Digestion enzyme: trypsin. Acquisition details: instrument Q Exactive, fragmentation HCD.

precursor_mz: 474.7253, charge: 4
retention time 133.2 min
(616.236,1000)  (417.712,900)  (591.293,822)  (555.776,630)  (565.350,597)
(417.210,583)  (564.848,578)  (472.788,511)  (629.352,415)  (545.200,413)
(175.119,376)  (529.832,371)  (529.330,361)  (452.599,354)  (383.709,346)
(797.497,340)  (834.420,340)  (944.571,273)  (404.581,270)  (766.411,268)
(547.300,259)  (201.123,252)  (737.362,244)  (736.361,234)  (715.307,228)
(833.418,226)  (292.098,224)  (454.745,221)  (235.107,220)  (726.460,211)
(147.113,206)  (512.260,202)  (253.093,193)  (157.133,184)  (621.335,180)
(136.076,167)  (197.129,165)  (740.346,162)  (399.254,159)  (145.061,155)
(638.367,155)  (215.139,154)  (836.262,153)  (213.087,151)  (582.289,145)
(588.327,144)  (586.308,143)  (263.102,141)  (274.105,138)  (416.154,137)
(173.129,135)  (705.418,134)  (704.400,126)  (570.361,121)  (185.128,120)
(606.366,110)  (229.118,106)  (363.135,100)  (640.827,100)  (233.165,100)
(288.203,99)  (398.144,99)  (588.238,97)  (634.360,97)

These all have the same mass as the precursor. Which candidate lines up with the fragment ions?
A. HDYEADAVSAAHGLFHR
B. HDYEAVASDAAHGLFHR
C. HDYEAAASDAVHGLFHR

B fits best.

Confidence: 0.99
Peaks accounted for: 175.119 y1 | 629.352 y5 | 766.411 y6 | 383.709 y6²⁺ | 454.745 y8²⁺ | 512.260 y9²⁺ | 555.776 y10²⁺ | 591.293 y11²⁺ | 640.827 y12²⁺ | 253.093 b2 | 416.154 b3 | 545.200 b4 | 616.236 b5 | 715.307 b6 | 582.289 y11-H2O²⁺ | 398.144 b3-H2O | 588.238 a5 | 274.105 int. ASD | 136.076 imm Y
Further peaks fit a co-eluting peptide: SGM[Oxidation]ALFANLRPVK (3+), giving 145.061 b2 | 147.113 y1 | 292.098 b3 | 363.135 b4 | 726.460 y6 | 797.497 y7 | 944.571 y8